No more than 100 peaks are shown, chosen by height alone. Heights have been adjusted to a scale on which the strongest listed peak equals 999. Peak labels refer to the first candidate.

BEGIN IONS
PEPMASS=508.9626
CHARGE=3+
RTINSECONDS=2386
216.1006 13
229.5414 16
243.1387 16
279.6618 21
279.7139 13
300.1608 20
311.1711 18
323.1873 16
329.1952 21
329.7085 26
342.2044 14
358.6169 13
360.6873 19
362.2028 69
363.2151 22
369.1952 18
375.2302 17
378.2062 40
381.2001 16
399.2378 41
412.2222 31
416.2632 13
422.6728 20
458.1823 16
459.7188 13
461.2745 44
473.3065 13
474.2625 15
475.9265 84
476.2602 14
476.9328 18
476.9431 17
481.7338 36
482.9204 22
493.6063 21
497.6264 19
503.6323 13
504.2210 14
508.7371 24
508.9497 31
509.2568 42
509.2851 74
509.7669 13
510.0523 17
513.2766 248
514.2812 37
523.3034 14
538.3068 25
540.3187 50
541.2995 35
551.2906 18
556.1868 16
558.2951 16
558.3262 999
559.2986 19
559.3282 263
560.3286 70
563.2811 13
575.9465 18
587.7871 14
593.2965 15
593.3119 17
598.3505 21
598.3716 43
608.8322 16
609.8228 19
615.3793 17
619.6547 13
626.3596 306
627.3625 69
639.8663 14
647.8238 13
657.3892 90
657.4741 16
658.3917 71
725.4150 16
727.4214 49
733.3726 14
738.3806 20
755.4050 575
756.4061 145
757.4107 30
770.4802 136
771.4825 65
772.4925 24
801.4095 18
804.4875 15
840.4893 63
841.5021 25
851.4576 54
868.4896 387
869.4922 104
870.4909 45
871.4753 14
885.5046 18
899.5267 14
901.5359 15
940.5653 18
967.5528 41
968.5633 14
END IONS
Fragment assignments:
279.6618 y5++
311.1711 internal-PVN
329.1952 y6++
342.2044 internal-ELV
362.2028 y3
369.1952 b6-H2O++
378.2062 b6++
399.2378 b3
412.2222 internal-PVNT
461.2745 y4
513.2766 b4
514.2812 b4 isotope
540.3187 y5-H2O
541.2995 y5-NH3
558.3262 y5
559.3282 y5 isotope
560.3286 y5 2nd isotope
598.3716 a5
626.3596 b5
627.3625 b5 isotope
657.3892 y6
658.3917 y6 isotope
738.3806 b6-NH3
755.4050 b6
756.4061 b6 isotope
757.4107 b6 2nd isotope
770.4802 y7
771.4825 y7 isotope
772.4925 y7 2nd isotope
840.4893 a7
851.4576 b7-NH3
868.4896 b7
869.4922 b7 isotope
870.4909 b7 2nd isotope
899.5267 y8
967.5528 b8
968.5633 b8 isotope
Suggested sequence: RIENLELVPVNTK
Est. probability: 0.99
PTMs: none; Formula: C67H117N19O21; Calculated monoisotopic mass: 1523.8671 Da; Error: -0.8 ppm; Cleavages seen: 8 of 12; Species: Bos taurus; Specificity: one end was not made by the enzyme

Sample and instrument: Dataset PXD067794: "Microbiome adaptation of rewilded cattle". Species: Bos taurus. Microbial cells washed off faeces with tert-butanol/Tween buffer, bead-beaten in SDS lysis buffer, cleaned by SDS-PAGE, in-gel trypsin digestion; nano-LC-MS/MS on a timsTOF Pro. Recorded for this sample: material: feces; setting: rewilded free-ranging herd, forest and coastal foraging; extract: microbial cell protein, in-gel tryptic digest. Protease: trypsin. MS used: timsTOF Pro.